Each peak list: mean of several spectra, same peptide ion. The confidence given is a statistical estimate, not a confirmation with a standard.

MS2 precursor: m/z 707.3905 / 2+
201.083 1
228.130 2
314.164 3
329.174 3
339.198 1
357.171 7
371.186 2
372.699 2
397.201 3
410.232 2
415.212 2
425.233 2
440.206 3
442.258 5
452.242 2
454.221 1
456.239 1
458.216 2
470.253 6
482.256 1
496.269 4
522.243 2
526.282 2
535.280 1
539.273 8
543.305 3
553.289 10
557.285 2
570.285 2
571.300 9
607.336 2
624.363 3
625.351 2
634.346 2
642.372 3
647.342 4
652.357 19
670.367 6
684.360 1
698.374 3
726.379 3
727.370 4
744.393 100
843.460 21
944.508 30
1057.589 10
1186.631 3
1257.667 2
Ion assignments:
int. AE: 201.083
b(3): 228.130
int. AEL: 314.164
a(4): 329.174
b(4): 357.171
y(6)^2: 372.699
int. AELT: 415.212
a(5): 442.258
b(5)-H2O: 452.242
b(5): 470.253
a(6): 543.305
b(6)-H2O: 553.289
int. PPFLD: 570.285
b(6): 571.300
a(7): 642.372
y(5): 647.342
b(7)-H2O: 652.357
b(7): 670.367
precursor-H2O^2: 698.374
y(6)-H2O: 726.379
y(6)-NH3: 727.370
y(6): 744.393
y(7): 843.460
y(8): 944.508
y(9): 1057.589
y(10): 1186.631
y(11): 1257.667
Best match: GVAELTVPPFLDR [high, 99%]
Mods: none

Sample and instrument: The sample material stems from Zea mays. Precursors were fragmented using CID.